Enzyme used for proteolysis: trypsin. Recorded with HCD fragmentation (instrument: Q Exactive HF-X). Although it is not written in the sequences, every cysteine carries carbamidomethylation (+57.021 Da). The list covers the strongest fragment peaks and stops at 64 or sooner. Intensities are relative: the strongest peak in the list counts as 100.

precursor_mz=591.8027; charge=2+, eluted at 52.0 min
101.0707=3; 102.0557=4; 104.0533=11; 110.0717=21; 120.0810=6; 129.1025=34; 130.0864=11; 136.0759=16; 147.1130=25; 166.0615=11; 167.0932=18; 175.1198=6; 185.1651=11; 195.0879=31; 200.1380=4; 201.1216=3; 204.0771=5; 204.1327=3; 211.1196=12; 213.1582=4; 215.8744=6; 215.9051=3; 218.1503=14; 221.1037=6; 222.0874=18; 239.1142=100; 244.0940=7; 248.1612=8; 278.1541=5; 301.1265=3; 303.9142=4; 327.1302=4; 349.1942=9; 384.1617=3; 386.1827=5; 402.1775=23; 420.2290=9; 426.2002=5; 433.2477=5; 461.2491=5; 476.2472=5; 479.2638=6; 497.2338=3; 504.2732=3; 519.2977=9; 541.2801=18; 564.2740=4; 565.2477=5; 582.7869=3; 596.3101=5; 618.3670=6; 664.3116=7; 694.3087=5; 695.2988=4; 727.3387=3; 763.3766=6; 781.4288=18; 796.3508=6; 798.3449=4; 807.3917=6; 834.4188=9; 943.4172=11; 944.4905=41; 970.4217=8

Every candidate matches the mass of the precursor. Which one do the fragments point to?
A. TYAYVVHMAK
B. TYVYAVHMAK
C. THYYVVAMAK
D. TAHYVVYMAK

It is C, THYYVVAMAK. b and y ion matches: 5 for A, 5 for B, 15 for C and 5 for D.

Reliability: confident
Labelled peaks: 239.1142 -> b2, 944.4905 -> y8, 129.1025 -> y1-H2O, 147.1130 -> y1, 402.1775 -> b3, 110.0717 -> H immonium, 781.4288 -> y7, 541.2801 -> y9^2, 136.0759 -> Y immonium, 218.1503 -> y2, 211.1196 -> a2, 130.0864 -> y1-NH3, 104.0533 -> M immonium, 834.4188 -> b7, 519.2977 -> y5, 420.2290 -> y4, 349.1942 -> y3, 664.3116 -> b5, 763.3766 -> b6, 618.3670 -> y6, 221.1037 -> b2-H2O, 433.2477 -> int YVVA, 565.2477 -> b4, 426.2002 -> int YYV, 200.1380 -> y2-H2O, 201.1216 -> y2-NH3